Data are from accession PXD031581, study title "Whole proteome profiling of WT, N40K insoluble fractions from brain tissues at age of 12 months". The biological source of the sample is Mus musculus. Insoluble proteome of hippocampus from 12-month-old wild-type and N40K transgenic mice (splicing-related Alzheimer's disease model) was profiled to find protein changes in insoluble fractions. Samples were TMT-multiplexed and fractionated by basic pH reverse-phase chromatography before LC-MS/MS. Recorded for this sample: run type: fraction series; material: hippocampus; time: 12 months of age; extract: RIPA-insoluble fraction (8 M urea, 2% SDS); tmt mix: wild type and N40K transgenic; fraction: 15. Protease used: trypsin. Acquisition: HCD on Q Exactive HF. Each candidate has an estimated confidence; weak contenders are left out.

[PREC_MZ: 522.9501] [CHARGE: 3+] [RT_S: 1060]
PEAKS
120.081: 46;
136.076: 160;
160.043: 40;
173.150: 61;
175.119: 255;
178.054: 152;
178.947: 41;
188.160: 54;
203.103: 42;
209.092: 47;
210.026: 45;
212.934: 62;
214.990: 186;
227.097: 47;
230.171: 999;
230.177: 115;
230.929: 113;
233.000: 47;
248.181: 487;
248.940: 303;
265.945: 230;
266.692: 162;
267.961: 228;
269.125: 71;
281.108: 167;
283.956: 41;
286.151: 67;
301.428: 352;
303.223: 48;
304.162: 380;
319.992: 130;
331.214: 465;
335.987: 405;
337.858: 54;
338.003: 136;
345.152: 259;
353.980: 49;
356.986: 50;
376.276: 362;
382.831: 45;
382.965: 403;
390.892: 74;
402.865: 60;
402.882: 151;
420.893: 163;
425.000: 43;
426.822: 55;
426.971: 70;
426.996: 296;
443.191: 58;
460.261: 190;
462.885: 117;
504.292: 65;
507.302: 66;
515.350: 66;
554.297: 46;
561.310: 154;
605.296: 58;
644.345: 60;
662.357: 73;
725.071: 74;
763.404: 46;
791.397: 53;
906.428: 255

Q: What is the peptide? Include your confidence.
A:
1. (+229.16)-TETTEDERK(+229.16), 99%

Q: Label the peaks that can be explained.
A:
230.171: tag ion
266.692: y2++
303.223: a1
376.276: y1
460.261: b2
515.350: y2-NH3
554.297: y7++
561.310: b3
644.345: b4-H2O
662.357: b4
763.404: a5
791.397: b5
906.428: b6

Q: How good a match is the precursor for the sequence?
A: Error in ppm: -1.1 (calculated m/z 522.9507).

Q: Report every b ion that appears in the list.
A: b2, b3, b4, b5 and b6.